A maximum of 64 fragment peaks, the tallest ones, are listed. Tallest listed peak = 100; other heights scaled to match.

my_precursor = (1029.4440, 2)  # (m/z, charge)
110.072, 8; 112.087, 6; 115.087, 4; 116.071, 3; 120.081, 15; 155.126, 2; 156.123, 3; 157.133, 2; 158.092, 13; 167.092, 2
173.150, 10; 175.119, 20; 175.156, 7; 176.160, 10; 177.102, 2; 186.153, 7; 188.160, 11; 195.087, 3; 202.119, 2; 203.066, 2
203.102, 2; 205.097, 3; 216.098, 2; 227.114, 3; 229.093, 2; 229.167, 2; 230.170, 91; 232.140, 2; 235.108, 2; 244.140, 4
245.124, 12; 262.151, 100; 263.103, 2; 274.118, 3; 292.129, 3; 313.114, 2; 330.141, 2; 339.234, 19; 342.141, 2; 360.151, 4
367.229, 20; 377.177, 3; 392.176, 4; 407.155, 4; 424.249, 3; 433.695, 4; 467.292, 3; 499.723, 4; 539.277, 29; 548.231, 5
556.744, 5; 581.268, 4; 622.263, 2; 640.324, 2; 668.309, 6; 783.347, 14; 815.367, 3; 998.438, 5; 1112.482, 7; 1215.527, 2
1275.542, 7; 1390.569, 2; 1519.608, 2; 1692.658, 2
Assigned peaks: 175.119 is y1 +R | 262.151 is y2 +S | 377.177 is y3 +D | 581.268 is y5 +GF | 815.367 is y7 +FS | 1275.542 is y11 | 1519.608 is y13 +ED | 367.229 is b1 +[TMT6plex]-H | 424.249 is b2 +G | 539.277 is b3 +D | 783.347 is b5 +ED | 998.438 is b7 +TN | 1112.482 is b8 +N | 556.744 is b8++ | 622.263 is b9++ +M | 158.092 is y1-NH3 | 244.140 is y2-H2O | 245.124 is y2-NH3 | 360.151 is y3-NH3 | 548.231 is b8-NH3++ | 339.234 is a1 | 177.102 is int. GF-CO | 203.066 is int. DS | 205.097 is int. GF | 216.098 is int. TN | 229.093 is int. NN | 235.108 is int. FS | 263.103 is int. FD | 274.118 is int. FSG-H2O | 292.129 is int. FSG | 330.141 is int. TNN | 407.155 is int. SGFD | 110.072 is imm H | 112.087 is imm R-NH3 | 120.081 is imm F | 230.170 is intact tag
Possible sequences: {"[TMT6plex]-HGDEDTNNMFSGFDSR": "99%"}
Theoretical neutral mass: 2056.8748 Da; Bonds covered: 11 of 15; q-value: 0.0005; Source protein: Cupin type-1 domain-containing protein (KIW84_032049, A0A9D4XTC5); Species: Pisum sativum; Precursor neutral mass: 2056.873 Da; Residues the ladder does not order: E4-D5, T6-N7, F10-S11, G12-F13

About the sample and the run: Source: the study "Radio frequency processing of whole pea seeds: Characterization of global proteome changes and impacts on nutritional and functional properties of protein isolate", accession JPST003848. Species: Lathyrus oleraceus subsp. oleraceus. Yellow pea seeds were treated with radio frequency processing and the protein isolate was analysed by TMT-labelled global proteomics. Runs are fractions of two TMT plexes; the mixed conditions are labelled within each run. Recorded for this sample: material: seed protein isolate. Proteolysis was carried out with trypsin. Note that the data were acquired on Q Exactive with HCD fragmentation.